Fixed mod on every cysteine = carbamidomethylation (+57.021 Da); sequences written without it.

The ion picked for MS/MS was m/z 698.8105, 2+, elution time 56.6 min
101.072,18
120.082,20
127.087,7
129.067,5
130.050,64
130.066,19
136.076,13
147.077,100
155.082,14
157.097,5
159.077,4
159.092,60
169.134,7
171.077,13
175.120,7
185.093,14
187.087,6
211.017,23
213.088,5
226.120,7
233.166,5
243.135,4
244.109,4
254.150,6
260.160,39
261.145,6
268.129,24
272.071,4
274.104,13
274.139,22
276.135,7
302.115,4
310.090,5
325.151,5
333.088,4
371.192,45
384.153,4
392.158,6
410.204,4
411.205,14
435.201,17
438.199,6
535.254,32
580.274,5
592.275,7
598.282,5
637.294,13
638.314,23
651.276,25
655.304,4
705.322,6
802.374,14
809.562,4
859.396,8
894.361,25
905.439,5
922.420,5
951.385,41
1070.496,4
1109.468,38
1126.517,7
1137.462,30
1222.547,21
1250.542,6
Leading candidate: RYDTDQDGWIQ
Probability: 99%
PTMs: none | Elemental formula: C60H85N17O22 | Calculated monoisotopic mass: 1395.6055 Da | Intensity explained: 52% | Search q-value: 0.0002 | Protein match: Programmed cell death protein 6 (PDCD6, O75340) | Residues: 167-177 | Cleavage: one end was not made by the enzyme | Order taken from the database: R1-D3, T4-D5, Q6-D7
Ion assignments:
mz,ion
147.077,y1
130.050,y1-NH3
159.092,W immonium
951.385,b8
260.160,y2
1109.468,a9
1137.462,b9
651.276,b5
894.361,b7
1222.547,a10
101.072,Q immonium
435.201,b3
136.076,Y immonium
1250.542,b10
129.067,y1-H2O
243.135,y2-NH3
244.109,internal GW

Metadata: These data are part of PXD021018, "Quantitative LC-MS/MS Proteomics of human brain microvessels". Sample source (organism): Homo sapiens. Recorded for this sample: material: brain microvessels; extract: tryptic peptides (FASP). Protease: trypsin. Instrument: Q Exactive HF (fragmentation by HCD).